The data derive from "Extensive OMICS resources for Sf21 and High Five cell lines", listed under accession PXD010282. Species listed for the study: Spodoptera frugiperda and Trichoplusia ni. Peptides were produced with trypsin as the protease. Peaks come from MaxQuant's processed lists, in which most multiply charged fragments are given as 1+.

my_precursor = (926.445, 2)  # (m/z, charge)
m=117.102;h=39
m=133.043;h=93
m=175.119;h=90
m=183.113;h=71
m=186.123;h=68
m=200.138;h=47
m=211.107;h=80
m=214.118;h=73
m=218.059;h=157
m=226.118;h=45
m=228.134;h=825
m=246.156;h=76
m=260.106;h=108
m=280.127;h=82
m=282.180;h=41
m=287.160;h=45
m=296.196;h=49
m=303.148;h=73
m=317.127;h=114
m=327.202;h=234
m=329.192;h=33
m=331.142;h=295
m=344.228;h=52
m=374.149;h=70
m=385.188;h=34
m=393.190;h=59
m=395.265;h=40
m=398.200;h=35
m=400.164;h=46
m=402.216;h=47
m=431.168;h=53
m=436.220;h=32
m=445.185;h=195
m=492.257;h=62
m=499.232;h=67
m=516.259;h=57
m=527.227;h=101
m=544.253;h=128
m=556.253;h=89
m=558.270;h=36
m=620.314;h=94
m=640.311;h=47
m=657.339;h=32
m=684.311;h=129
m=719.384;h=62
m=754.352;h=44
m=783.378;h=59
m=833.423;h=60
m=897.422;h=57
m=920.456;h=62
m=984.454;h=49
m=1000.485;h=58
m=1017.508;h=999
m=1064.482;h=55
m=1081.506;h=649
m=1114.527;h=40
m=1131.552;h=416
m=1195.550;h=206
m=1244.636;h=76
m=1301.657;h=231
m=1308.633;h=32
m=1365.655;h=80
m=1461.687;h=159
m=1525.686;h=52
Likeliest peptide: INVC[+57.0215]GLNPSNVQYM[+15.9949]AR
Assignment confidence: 99%
PTMs: carbamidomethylation on C4 and oxidation on M14 | Calculated monoisotopic mass: 1850.8767 Da | Intensity explained: 88% | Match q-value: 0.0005 | Organism: Spodoptera frugiperda
Peak labels:
133.043	immonium C(cam)
175.119	y1
186.123	internal-NV-CO
200.138	a2
211.107	b2-NH3
214.118	internal-NV
218.059	internal-C[+57.0215]G
228.134	b2
246.156	y2
260.106	internal-VC[+57.0215]
317.127	internal-VC[+57.0215]G
327.202	b3
329.192	y3-CH4SO
331.142	internal-C[+57.0215]GL
374.149	internal-NVC[+57.0215]
393.190	y3
398.200	internal-PSNV
431.168	internal-NVC[+57.0215]G
445.185	internal-C[+57.0215]GLN
492.257	y4-CH4SO
516.259	a5
527.227	b5-NH3
544.253	b5
556.253	y4
620.314	y5-CH4SO
640.311	b6-NH3
657.339	b6
684.311	y5
719.384	y6-CH4SO
754.352	b7-NH3
783.378	y6
833.423	y7-CH4SO
897.422	y7
920.456	y8-CH4SO
984.454	y8
1017.508	y9-CH4SO
1064.482	y9-NH3
1081.506	y9
1131.552	y10-CH4SO
1195.550	y10
1244.636	y11-CH4SO
1301.657	y12-CH4SO
1308.633	y11
1365.655	y12
1461.687	y13-CH4SO
1525.686	y13